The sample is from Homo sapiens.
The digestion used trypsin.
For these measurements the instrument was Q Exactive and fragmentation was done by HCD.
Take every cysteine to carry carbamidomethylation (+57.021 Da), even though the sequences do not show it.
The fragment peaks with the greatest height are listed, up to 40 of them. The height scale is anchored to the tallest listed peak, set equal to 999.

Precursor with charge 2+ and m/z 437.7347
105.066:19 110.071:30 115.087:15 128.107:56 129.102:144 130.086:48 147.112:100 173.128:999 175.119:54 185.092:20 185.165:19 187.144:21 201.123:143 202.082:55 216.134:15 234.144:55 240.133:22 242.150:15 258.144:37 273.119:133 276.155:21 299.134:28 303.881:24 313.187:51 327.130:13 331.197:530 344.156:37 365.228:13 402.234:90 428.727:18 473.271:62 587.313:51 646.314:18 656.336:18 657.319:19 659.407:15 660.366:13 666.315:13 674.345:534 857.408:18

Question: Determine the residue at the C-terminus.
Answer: K, lysine.

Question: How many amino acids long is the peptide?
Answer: It contains 9 residues.

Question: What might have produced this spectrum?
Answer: SISNAAPSK (99%)

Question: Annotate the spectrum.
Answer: y1-H2O = 129.102, y1-NH3 = 130.086, y1 = 147.112, a2 = 173.128, PS internal = 185.092, b2 = 201.123, SN internal = 202.082, y2-H2O = 216.134, y2 = 234.144, AAP internal = 240.133, SNA internal = 273.119, y3-H2O = 313.187, y3 = 331.197, SNAA internal = 344.156, y4 = 402.234, prec-H2O(2+) = 428.727, y5 = 473.271, y6 = 587.313, y7-H2O = 656.336, y7-NH3 = 657.319, y7 = 674.345